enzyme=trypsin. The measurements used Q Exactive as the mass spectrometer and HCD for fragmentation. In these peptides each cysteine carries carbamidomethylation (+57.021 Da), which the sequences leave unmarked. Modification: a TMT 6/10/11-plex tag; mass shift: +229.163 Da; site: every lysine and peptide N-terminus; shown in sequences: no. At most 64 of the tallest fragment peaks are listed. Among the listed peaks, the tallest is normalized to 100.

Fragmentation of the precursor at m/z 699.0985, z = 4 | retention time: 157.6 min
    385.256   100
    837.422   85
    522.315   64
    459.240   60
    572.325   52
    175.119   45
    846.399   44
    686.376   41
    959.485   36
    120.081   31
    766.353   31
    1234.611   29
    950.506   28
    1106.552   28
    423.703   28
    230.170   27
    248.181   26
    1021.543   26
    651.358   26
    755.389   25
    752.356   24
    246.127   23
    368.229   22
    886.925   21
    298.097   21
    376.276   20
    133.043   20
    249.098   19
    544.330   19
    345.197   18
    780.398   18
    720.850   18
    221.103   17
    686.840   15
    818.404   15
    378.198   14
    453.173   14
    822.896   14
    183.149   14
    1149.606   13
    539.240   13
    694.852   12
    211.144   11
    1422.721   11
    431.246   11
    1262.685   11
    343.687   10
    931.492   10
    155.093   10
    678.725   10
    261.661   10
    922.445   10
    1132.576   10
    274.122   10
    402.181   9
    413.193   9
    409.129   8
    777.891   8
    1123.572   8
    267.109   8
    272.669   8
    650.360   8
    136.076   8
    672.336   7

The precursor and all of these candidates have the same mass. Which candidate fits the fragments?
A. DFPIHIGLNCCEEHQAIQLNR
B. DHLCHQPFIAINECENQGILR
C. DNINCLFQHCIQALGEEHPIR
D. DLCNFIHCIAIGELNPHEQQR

Result: C, DNINCLFQHCIQALGEEHPIR.

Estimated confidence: 0.99
Peaks accounted for: 385.256 is y3, 837.422 is y7, 522.315 is y4, 459.240 is b2, 572.325 is b3, 175.119 is y1, 846.399 is b5, 959.485 is b6, 120.081 is F immonium, 766.353 is b10++, 1234.611 is b8, 950.506 is y8, 1106.552 is b7, 230.170 is tag ion, 1021.543 is y9, 651.358 is y5, 246.127 is internal-CL-CO, 368.229 is y3-NH3, 886.925 is b12++, 298.097 is internal-HC, 133.043 is C(cam) immonium, 249.098 is internal-EH-H2O, 544.330 is a3, 345.197 is b1, 780.398 is y6, 818.404 is a5, 453.173 is internal-GEEH, 822.896 is b11++, 183.149 is internal-PI-CO, 1149.606 is y10, 539.240 is internal-QHCI, 211.144 is internal-PI, 1422.721 is y12, 431.246 is a2, 1262.685 is y11, 931.492 is a6, 261.661 is y4++, 922.445 is b13++, 1132.576 is y10-NH3, 274.122 is internal-CL, 402.181 is internal-CIQ, 413.193 is internal-FQH, 267.109 is internal-EH